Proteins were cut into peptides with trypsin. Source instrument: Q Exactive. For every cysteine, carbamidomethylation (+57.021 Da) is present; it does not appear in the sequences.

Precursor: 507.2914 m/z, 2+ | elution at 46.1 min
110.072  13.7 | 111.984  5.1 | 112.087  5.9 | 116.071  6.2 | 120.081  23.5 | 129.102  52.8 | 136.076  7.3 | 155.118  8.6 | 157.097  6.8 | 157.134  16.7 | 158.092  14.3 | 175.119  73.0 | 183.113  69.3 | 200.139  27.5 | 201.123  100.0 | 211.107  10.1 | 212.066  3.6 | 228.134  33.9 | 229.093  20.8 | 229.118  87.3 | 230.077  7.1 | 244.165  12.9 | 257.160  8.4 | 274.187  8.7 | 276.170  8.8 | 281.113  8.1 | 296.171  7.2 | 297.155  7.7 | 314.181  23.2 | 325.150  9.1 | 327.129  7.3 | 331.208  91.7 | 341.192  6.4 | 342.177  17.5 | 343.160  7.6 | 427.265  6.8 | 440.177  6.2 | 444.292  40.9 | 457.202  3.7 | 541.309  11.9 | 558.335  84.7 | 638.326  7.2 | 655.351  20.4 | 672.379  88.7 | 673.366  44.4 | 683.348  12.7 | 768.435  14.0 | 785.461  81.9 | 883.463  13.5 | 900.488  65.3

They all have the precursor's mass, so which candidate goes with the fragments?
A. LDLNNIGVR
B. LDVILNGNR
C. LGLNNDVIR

Best fit: A

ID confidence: high
Identified fragments: immonium R-NH3 112.087, internal GV-CO 129.102, internal GV 157.097, y1-NH3 158.092, y1 175.119, internal LN-CO 200.139, a2 201.123, b2-H2O 211.107, internal LN 228.134, internal NN 229.093, b2 229.118, y2-NH3 257.160, y2 274.187, y3-NH3 314.181, y3 331.208, internal LNN 342.177, internal DLN 343.160, y4-NH3 427.265, y4 444.292, internal DLNN 457.202, y5-NH3 541.309, y5 558.335, y6-NH3 655.351, y6 672.379, y7-NH3 768.435, y7 785.461, y8-NH3 883.463, y8 900.488